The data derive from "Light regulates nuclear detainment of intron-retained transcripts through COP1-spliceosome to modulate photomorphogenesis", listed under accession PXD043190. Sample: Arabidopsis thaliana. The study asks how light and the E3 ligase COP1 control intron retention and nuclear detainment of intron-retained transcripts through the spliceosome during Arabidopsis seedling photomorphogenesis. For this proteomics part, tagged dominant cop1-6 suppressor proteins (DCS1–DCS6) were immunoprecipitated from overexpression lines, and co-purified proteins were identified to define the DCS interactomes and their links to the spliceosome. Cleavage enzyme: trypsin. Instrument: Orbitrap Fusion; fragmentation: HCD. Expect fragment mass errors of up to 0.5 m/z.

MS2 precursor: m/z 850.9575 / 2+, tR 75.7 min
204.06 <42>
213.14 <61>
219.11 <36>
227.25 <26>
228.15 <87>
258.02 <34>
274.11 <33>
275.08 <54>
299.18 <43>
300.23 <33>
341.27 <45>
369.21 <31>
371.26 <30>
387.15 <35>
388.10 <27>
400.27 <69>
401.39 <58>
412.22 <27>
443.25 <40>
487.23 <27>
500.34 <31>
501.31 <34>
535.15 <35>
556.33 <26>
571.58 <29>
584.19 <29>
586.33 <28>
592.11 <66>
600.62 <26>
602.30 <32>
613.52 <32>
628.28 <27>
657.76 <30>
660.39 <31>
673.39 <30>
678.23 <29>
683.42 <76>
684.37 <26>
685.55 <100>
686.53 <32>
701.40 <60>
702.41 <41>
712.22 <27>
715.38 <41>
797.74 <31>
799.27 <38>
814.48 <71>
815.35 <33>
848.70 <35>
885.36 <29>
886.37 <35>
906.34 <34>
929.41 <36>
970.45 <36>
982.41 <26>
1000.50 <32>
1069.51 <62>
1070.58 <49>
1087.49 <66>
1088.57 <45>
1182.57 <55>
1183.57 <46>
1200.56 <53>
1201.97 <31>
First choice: VLSGESGAIADSLILNAA - 99%
Elemental formula: C73H125N19O27 | Calculated mass: 1699.8992 Da | Explained intensity: 31% | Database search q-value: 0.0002 | Order not fixed by the main ion series: V1-L2, S3-A8, N16-A18
Ions assigned:
mz,ion
814.48,b(9)
1087.49,b(12)
1069.51,b(12)-H2O
213.14,b(2)
701.40,y(7)
1182.57,b(13)-H2O
275.08,y(3)
1200.56,b(13)
1070.58,b(12)-H2O 13C
1183.57,b(13)-H2O 13C
1088.57,b(12) 13C
501.31,y(5)
815.35,b(9) 13C
1000.50,y(10)
371.26,y(4)-NH3
885.36,b(10)
982.41,b(11)-H2O